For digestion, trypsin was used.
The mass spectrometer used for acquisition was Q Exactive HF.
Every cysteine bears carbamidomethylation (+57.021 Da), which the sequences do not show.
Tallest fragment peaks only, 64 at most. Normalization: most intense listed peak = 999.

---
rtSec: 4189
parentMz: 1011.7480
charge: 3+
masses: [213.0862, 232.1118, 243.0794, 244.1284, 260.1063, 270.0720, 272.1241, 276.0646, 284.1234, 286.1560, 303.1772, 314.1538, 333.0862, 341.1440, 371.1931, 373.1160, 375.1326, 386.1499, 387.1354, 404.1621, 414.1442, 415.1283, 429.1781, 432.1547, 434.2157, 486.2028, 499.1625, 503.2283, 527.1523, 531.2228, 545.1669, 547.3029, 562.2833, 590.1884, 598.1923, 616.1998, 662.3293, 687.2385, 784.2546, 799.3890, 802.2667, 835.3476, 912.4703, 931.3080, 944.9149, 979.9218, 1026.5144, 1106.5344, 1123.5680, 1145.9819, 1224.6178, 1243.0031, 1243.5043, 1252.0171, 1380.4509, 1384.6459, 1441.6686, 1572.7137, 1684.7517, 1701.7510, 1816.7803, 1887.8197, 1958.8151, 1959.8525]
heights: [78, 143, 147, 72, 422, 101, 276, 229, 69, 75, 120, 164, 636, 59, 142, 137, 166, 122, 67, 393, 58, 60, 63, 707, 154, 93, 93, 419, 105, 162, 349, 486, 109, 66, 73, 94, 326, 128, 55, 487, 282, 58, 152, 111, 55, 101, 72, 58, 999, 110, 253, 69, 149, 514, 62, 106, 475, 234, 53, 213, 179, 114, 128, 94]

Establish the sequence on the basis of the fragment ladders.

Given a precursor m/z of 1011.7480 and a charge of 3+, the neutral mass equals 3032.222 Da.

We read the y series from the C-terminus, starting from water plus a proton (19.018):
y2 303.1772: +284.1594 = possibly Q + R (order not shown)
y3 434.2157: +131.0385 = M
y4 547.3029: +113.0872 = L/I
y5 662.3293: +115.0264 = D
y6 799.3890: +137.0597 = H
y7 912.4703: +113.0813 = L/I
y8 1026.5144: +114.0441 = N
y9 1123.5680: +97.0536 = P
y10 1224.6178: +101.0498 = T
y11 1384.6459: +160.0281 = C(+57.02)
y12 1441.6686: +57.0227 = G
y13 1572.7137: +131.0451 = M
y14 1701.7510: +129.0373 = E
y15 1816.7803: +115.0293 = D
y16 1887.8197: +71.0394 = A
How far from the last y ion to MH+? 1145.41 = an unread stretch

b series, N-terminal end first, starting from the mass of a proton (1.007):
b2 260.1063: +259.0990 = possibly C(+57.02) + V, or M + Q (order not shown)
b3 375.1326: +115.0263 = D
b4 432.1547: +57.0221 = G
b5 531.2228: +99.0681 = V

Joining the ladders at b 531.2228 and y 1887.8197: 615.19 = an unread stretch

These steps get as far as <gap 259.0990>DGV<gap 615.19>ADEMGCTPNLHDLM<gap 284.1594>, leaving the gaps open. L stands for leucine or isoleucine, which have the same mass.

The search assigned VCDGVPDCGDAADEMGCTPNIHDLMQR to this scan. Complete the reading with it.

VC[Carbamidomethyl] accounts for the 259.0990 gap (calc. 259.099).
PDC[Carbamidomethyl]GDA accounts for the 615.19 gap (calc. 615.196).
QR accounts for the 284.1594 gap (calc. 284.160).
Calculated mass 3032.219 Da; observed 3032.222 Da.

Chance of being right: 99%
Peak labels: 1123.57 = y9, 432.15 = b4, 333.09 = int CDG, 1252.02 = y22(2+), 799.39 = y6, 547.30 = y4, 1441.67 = y12, 260.11 = b2, 503.23 = a5, 404.16 = a4, 545.17 = int PDCGD, 662.33 = y5, 272.12 = int DGV, 1224.62 = y10, 1572.71 = y13, 276.06 = int CD, 1701.75 = y14, 1816.78 = y15, 375.13 = b3, 531.22 = b5, 434.22 = y3, 912.47 = y7, 1243.50 = y22-NH3(2+), 232.11 = a2, 373.12 = int PDC, 303.18 = y2, 1887.82 = y16, 562.28 = y9(2+), 1384.65 = y11, 979.92 = y17(2+), 616.20 = int PDCGDA, 213.09 = int PD, 1026.51 = y8, 1243.00 = y22-H2O(2+), 414.14 = b4-H2O, 1106.53 = y9-NH3